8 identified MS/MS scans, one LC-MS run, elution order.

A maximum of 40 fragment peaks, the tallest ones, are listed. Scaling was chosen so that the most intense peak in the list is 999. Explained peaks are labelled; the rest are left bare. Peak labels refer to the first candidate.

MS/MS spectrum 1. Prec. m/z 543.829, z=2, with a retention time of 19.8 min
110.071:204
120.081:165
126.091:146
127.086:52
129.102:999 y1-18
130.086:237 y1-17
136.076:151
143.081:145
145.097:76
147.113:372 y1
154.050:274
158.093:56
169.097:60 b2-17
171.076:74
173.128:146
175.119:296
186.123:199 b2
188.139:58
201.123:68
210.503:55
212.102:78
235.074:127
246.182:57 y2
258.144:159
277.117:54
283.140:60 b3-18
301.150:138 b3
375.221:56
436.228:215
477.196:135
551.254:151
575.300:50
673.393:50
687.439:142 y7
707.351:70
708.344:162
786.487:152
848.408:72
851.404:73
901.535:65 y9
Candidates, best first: {"GKDVGAITVVK": "99%"}

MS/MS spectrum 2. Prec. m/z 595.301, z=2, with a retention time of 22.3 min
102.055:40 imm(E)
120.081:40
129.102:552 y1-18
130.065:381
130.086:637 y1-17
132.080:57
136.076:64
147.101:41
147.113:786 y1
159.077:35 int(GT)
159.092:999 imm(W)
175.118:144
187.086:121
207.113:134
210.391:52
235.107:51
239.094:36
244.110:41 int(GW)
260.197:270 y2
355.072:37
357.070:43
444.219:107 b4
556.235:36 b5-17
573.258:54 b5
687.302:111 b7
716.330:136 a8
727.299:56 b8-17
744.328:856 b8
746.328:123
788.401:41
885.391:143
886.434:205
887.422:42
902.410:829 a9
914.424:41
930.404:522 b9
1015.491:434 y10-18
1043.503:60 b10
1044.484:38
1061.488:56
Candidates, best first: {"RGTEEGGGWLK": "99%"}

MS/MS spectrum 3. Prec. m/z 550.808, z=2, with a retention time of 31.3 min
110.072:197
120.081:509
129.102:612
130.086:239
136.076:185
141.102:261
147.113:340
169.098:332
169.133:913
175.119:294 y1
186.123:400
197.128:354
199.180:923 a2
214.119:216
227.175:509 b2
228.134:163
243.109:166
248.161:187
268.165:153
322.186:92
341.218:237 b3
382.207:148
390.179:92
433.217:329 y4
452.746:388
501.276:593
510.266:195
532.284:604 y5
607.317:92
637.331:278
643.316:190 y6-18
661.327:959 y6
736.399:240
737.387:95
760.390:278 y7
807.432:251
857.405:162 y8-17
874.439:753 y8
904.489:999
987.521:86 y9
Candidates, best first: {"LLNVEVSNGR": "99%"}
Probably mixed in: VPPAVNQFTK (2+), giving 147.113: y1; 197.128: b2; 248.161: y2; 637.331: y5; 736.399: y6; 807.432: y7; 904.489: y8

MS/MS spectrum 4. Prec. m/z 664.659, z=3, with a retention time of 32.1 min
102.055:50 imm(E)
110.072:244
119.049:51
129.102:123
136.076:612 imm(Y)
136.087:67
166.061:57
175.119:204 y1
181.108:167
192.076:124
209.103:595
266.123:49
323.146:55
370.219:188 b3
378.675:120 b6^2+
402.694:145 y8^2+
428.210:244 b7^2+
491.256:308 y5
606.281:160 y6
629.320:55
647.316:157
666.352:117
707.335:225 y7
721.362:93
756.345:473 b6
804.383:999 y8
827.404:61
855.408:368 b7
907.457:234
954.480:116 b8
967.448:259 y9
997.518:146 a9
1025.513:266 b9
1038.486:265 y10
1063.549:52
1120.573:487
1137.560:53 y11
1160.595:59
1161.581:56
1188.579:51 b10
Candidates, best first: {"NRVPC[+57.0215]EVVAYPTDTSGAR": "99%"}

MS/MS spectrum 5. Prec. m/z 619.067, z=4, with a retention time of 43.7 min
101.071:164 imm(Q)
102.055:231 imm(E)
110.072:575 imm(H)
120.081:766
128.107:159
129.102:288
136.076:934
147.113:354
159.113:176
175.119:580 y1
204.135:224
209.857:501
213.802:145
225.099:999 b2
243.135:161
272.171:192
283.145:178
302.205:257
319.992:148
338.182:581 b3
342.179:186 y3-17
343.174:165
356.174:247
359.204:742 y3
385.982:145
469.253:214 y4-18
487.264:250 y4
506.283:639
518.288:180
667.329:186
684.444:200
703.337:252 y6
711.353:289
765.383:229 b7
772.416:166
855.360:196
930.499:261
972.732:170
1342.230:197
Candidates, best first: {"SHIVDNVLVQHVGSGVESEQPSR": "90%"}

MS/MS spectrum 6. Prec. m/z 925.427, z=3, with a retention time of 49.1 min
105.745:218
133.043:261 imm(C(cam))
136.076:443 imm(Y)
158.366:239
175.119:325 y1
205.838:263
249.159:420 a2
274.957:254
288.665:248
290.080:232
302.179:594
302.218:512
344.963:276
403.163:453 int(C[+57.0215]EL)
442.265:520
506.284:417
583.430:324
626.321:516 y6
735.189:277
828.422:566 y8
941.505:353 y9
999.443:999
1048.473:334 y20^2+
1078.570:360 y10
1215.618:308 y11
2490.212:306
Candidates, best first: {"IYC[+57.0215]ELVGYGASC[+57.0215]DAHHITTPAPEGR": "90%"}

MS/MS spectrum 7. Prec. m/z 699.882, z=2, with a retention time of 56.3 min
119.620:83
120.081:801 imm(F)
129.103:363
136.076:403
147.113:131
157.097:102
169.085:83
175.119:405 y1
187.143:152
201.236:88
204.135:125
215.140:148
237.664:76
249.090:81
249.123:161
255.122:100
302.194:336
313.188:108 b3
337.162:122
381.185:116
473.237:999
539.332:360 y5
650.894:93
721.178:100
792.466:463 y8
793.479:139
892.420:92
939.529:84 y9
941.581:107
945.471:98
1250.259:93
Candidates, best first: {"LAQM[+15.9949]FPGVPPAVR": "90%"}

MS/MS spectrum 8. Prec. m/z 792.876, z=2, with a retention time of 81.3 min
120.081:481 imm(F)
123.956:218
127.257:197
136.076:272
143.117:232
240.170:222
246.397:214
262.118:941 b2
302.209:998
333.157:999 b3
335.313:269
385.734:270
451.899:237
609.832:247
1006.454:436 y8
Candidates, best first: {"NFAFVPFDNTQER": "90%"}

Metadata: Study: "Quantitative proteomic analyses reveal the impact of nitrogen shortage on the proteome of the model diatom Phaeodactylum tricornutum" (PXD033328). Source organism: Phaeodactylum tricornutum. The study provides a reference proteome of the model diatom Phaeodactylum tricornutum under nitrogen shortage. Cells were grown for 7 days in triplicate flasks in nitrogen-rich (10N10P) or nitrate-free (00N10P) artificial seawater medium, and proteomes were compared by label-free quantitative proteomics. The proteins had been digested by trypsin. The peptide ions were fragmented by HCD; the mass spectrometer was Q Exactive HF.